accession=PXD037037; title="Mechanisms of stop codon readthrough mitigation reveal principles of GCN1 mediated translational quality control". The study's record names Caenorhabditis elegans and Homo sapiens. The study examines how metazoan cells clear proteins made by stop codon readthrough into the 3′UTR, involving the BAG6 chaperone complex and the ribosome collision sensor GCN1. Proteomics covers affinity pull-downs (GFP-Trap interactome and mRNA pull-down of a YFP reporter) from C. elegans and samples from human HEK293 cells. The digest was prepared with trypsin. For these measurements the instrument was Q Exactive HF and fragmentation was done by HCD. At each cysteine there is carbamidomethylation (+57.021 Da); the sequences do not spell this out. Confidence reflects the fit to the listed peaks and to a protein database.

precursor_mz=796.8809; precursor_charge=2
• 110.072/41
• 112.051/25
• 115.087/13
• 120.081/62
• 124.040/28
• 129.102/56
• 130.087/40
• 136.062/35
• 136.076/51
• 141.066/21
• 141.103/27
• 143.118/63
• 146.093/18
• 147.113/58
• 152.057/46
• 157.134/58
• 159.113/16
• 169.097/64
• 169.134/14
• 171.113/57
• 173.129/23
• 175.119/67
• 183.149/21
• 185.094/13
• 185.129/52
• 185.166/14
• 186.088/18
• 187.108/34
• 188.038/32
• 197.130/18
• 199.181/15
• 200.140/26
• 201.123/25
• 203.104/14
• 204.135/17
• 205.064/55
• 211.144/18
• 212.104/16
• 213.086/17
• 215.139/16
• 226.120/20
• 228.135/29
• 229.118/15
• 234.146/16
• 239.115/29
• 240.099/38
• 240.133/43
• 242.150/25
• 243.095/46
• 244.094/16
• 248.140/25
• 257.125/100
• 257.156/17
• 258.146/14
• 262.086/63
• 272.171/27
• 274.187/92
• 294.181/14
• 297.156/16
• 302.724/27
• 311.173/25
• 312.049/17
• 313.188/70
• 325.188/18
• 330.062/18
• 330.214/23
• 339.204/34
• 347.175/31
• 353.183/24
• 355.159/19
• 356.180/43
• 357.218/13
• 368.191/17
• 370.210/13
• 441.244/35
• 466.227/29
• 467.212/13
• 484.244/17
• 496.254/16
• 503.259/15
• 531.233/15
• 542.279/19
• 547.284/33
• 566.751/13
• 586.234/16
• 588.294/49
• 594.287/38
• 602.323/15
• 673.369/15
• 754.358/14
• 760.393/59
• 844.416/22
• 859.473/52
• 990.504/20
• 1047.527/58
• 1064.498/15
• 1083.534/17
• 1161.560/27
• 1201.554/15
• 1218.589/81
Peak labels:
- 175.12: y1 +R
- 274.19: y2 +V
- 503.26: y4 +ND
- 602.32: y5 +V
- 673.37: y6 +A
- 760.39: y7 +S
- 859.47: y8 +V
- 990.50: y9 +M
- 1047.53: y10 +G
- 1161.56: y11 +N
- 1218.59: y12 +G
- 205.06: b2 +GM(ox)
- 262.09: b3 +G
- 1201.55: y12-NH3
- 141.07: b2-CH4SO
- 311.17: b4-CH4SO
- 368.19: b5-CH4SO
- 586.23: b7-NH3
- 228.14: int. GIG
- 240.13: int. VSA-H2O
- 258.15: int. VSA
What it could be:
1. GM(ox)GIGNGMVSAVNDVR: 0.99
Modified residues: oxidation on M2 | Chemical formula: C63H109N21O23S2 | Precursor mass error: +1.6 ppm | From protein: Carboxypeptidase (ctsa-2, Q94269) | Location: 1842-1857 | Order taken from the database: G1-M2, N13-D14